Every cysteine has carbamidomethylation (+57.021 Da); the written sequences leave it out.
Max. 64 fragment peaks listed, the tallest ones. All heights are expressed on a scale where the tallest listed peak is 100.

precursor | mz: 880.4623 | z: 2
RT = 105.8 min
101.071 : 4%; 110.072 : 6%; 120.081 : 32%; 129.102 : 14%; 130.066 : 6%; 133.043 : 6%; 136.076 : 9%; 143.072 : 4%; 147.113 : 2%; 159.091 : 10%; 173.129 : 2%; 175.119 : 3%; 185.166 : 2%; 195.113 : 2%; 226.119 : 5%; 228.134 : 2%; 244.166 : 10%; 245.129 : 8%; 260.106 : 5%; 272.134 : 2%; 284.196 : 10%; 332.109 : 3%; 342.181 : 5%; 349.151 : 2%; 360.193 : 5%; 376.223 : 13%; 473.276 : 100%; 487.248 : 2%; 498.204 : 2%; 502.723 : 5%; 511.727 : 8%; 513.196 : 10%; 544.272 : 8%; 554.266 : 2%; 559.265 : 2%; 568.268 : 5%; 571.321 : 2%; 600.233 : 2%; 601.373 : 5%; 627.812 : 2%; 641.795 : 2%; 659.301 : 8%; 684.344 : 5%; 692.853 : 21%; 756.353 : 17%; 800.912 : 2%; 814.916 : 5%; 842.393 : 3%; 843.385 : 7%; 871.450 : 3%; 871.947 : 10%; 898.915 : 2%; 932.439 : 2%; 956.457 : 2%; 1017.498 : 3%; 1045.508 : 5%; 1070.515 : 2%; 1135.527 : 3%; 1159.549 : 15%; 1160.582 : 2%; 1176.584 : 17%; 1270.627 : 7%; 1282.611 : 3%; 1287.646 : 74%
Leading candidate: RDVSLGGCSLNKPPFL (99%)
Modified residues: only the fixed ones; Molecular formula: C77H126N22O23S; Theoretical neutral mass: 1758.9087 Da; Error: +0.8 ppm; Intensity explained: 59%; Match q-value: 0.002; Protein: Laminin subunit alpha-3 (LAMA3, Q16787); Neutral mass: 1758.910 Da; Cleavage: one end was not made by the enzyme
Fragment annotation: {"y4": 473.276, "b12": 1287.646, "F immonium": 120.081, "b13^2+": 692.853, "b11": 1159.549, "y3": 376.223, "parent-NH3^2+": 871.947, "internal PF": 245.129, "b12-NH3": 1270.627, "C(cam) immonium": 133.043, "b13-NH3^2+": 684.344, "y5": 601.373, "b10": 1045.508, "b15^2+": 814.916, "internal PPF": 342.181, "parent-H2O^2+": 871.450, "internal PP": 195.113, "b2": 272.134, "b5": 571.321, "internal LN": 228.134}

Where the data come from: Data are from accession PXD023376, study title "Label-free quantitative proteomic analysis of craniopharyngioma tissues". The sample derives from Homo sapiens. Protease used: trypsin. The fragmentation method was HCD, and the measurements were made on Q Exactive Plus.